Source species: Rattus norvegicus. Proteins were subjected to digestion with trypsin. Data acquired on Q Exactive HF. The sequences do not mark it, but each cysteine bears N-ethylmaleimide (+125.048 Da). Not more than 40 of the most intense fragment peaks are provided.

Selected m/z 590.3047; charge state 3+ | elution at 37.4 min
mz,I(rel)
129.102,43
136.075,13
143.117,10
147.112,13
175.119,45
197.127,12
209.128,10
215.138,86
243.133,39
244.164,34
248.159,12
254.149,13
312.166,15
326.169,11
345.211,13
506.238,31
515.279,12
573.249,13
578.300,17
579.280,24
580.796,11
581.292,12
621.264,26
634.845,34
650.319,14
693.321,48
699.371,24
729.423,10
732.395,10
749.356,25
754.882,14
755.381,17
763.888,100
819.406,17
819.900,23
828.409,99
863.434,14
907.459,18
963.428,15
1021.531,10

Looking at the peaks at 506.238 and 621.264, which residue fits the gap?
With a residue mass of 115.027, aspartate (D) matches the gap of 115.026.

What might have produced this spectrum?
1. LEEEIRHLKDEMAR: 0.99

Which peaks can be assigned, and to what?
| m/z | ion |
|---|---|
| 175.12 | y1 |
| 215.14 | a2 |
| 243.13 | b2 |
| 506.24 | y4 |
| 578.30 | y9(2+) |
| 621.26 | y5 |
| 634.85 | y10(2+) |
| 699.37 | y11(2+) |
| 749.36 | y6 |
| 754.88 | y12-H2O(2+) |
| 755.38 | y12-NH3(2+) |
| 763.89 | y12(2+) |
| 819.41 | y13-H2O(2+) |
| 819.90 | y13-NH3(2+) |
| 828.41 | y13(2+) |
| 907.46 | b7 |

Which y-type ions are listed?
y1, y4, y5, y6, y9, y10, y11, y12 and y13.

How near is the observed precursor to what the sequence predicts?
Calculation gives m/z 590.3052, hence an error of -0.8 ppm.